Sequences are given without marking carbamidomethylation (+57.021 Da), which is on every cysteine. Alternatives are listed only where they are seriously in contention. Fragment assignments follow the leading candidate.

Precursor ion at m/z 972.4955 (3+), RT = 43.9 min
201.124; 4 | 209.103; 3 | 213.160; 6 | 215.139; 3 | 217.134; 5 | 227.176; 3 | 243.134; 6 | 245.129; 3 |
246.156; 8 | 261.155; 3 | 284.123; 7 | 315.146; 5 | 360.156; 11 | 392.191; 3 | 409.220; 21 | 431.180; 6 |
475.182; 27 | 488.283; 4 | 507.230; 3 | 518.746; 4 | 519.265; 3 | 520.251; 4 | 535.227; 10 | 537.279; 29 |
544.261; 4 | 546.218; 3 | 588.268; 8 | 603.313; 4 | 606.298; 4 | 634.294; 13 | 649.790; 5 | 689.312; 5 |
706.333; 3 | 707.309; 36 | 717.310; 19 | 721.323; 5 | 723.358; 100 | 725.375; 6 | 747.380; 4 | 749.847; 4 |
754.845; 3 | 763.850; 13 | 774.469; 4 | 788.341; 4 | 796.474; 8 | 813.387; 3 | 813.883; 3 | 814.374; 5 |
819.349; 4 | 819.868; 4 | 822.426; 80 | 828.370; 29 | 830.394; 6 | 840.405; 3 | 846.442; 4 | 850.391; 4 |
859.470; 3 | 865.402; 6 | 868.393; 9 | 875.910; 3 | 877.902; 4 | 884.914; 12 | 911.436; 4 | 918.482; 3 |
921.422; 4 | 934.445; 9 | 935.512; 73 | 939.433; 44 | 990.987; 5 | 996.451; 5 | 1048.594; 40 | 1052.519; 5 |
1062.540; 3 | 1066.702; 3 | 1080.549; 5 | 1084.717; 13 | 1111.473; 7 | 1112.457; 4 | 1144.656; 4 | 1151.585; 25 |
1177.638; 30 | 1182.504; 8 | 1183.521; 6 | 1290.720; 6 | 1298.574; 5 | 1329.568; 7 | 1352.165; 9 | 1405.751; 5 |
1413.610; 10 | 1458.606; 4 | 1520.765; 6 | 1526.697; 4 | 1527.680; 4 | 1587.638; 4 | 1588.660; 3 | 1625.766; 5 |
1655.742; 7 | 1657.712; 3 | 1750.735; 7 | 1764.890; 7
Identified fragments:
mz,ion
246.156,y(2)+ +AR
409.220,y(3)+ +Y
537.279,y(4)+ +Q
723.358,y(5)+ +W
822.426,y(6)+ +V
935.512,y(7)+ +L
1048.594,y(8)+ +I
1177.638,y(9)+ +E
1290.720,y(10)+ +L
1405.751,y(11)+ +D
1520.765,y(12)+ +D
1764.890,y(14)+ +PF
1352.165,y(24)++
213.160,b(2)+ +VL
747.380,b(8)+
846.442,b(9)+ +V
1080.549,b(11)+ +SF
1151.585,b(12)+ +A
1625.766,b(16)+
813.387,b(16)++
934.445,b(18)++ +LE
990.987,b(19)++ +I
392.191,y(3)-NH3+
519.265,y(4)-H2O+
520.251,y(4)-NH3+
706.333,y(5)-NH3+
1062.540,b(11)-H2O+
215.139,LE-CO internal
217.134,PF-CO internal
227.176,IL internal
243.134,LE internal
245.129,PF internal
284.123,PGE internal
315.146,WQ internal
360.156,PFD internal
475.182,PFDD internal
535.227,PGEGGH internal
588.268,PFDDL internal
717.310,PFDDLE internal
813.883,b(16)++ M+1
Peptide call: VLPGEGGHVSFAPFDDLEILVWQYAR, probability 0.99
Modified residues: none | Monoisotopic mass: 2914.4654 Da | Error: -0.2 ppm | Share of listed intensity explained: 60% | Bonds covered: 16 of 25 | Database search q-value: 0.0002 | From protein: Glucokinase (glk, O25731) | Species: Helicobacter pylori | Observed mass: 2914.465 Da | Order not shown by the fragments: V1-L2, P3-H8, S10-F11, P13-F14, A25-R26

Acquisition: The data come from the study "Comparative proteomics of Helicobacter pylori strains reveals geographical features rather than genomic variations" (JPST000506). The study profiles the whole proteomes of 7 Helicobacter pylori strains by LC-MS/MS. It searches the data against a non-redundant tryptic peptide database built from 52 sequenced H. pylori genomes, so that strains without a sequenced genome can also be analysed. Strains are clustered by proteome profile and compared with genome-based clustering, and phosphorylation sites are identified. The sample: organism: Helicobacter pylori. The sample was digested using trypsin.